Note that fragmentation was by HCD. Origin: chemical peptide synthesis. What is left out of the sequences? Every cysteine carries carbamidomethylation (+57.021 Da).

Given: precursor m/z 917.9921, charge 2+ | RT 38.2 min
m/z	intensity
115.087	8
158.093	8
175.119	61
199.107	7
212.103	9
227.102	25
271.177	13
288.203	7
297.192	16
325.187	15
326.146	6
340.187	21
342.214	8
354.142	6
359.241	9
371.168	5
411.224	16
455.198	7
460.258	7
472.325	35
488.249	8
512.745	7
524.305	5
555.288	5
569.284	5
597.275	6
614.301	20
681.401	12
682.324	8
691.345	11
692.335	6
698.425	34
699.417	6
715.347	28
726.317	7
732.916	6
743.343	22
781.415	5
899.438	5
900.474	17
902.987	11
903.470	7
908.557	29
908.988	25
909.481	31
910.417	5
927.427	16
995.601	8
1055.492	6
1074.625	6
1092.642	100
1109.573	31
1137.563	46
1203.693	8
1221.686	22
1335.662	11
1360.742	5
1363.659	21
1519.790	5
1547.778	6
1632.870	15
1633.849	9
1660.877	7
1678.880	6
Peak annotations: 175.119 (y1), 288.203 (y2), 359.241 (y3), 472.325 (y4), 698.425 (y6), 908.557 (y8), 1092.642 (y10), 1221.686 (y11), 732.916 (y13 2+), 371.168 (b5), 614.301 (b7), 743.343 (b8), 927.427 (b10), 512.745 (b11 2+), 1137.563 (b12), 569.284 (b12 2+), 1363.659 (b14), 1547.778 (b16), 1660.877 (b17), 158.093 (y1-NH3), 271.177 (y2-NH3), 342.214 (y3-NH3), 681.401 (y6-NH3), 1074.625 (y10-H2O), 781.415 (y14-NH3 2+), 354.142 (b5-NH3), 597.275 (b7-NH3), 726.317 (b8-NH3), 115.087 (a2), 715.347 (a8), 899.438 (a10), 1109.573 (a12), 1335.662 (a14), 1519.790 (a16), 1632.870 (a17), 908.988 (precursor-H2O 2+), 909.481 (precursor-NH3 2+), 199.107 (int EP-CO), 227.102 (int EP), 340.187 (int LPE), 411.224 (int PELA), 524.305 (int PELAL)
Best match: AAGGNSREPSPLPELALR (0.99)
Chemical formula: C78H131N25O26; Monoisotopic mass: 1833.9697 Da; Error: -0.0 ppm; Observed mass: 1833.970 Da; Order not fixed by the main ion series: A1-N5, S6-R7, P9-S10, P13-E14